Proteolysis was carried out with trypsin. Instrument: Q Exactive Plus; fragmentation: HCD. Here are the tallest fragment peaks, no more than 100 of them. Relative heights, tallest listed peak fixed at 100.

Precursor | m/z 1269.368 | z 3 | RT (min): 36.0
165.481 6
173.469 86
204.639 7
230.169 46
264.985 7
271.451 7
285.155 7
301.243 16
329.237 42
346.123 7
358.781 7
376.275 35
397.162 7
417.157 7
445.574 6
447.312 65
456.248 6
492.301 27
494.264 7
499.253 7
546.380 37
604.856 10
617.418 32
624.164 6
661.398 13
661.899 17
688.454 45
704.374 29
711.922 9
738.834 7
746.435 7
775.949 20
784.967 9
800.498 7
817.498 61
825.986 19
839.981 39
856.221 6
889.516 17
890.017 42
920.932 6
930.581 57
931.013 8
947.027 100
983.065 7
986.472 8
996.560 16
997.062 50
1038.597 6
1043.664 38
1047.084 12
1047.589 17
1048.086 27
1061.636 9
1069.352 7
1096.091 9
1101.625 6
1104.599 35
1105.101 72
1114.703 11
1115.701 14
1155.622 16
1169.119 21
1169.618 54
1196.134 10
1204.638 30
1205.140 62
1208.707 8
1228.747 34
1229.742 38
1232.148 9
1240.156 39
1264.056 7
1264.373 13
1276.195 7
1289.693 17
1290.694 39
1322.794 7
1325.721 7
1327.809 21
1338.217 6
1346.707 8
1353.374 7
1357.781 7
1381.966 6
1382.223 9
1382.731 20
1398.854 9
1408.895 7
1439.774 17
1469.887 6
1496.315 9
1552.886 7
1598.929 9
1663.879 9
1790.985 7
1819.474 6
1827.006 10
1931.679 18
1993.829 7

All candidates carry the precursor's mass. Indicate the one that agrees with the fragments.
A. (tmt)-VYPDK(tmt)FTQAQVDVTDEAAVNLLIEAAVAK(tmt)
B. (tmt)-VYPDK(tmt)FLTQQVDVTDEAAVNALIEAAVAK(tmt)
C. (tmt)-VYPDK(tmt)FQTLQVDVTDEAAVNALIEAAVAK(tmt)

Answer: B
How many b and y ions match? 15 for A, 35 for B and 33 for C.

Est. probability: 0.90
Peak labels: {"230.17": "whole tag", "285.16": "int. AVN", "301.24": "a_1", "329.24": "b_1", "346.12": "int. TDE", "376.28": "y_1", "417.16": "int. TDEA", "447.31": "y_2", "492.30": "b_2", "546.38": "y_3", "604.86": "b_6^2", "617.42": "y_4", "661.40": "b_7^2", "661.90": "b_7^2 M+1", "688.45": "y_5", "704.37": "b_4", "711.92": "b_8^2", "775.95": "b_9^2", "817.50": "y_6", "839.98": "b_10^2", "889.52": "b_11^2", "930.58": "y_7", "947.03": "b_12^2", "996.56": "b_13^2", "1043.66": "y_8", "1047.08": "b_14^2", "1047.59": "b_14^2 M+1", "1048.09": "b_14^2 M+2", "1061.64": "b_5", "1096.09": "b_15-NH3^2", "1104.60": "b_15^2", "1105.10": "b_15^2 M+1", "1114.70": "y_9", "1115.70": "y_9 M+1", "1169.12": "b_16^2", "1169.62": "b_16^2 M+1", "1196.13": "b_17-NH3^2", "1204.64": "b_17^2", "1205.14": "b_17^2 M+1", "1208.71": "b_6", "1228.75": "y_10", "1229.74": "y_10 M+1", "1240.16": "b_18^2", "1289.69": "b_19^2", "1290.69": "y_23-H2O^2", "1327.81": "y_11", "1346.71": "b_20^2", "1382.22": "b_21^2", "1382.73": "b_21^2 M+1", "1398.85": "y_12", "1469.89": "y_13", "1598.93": "y_14"}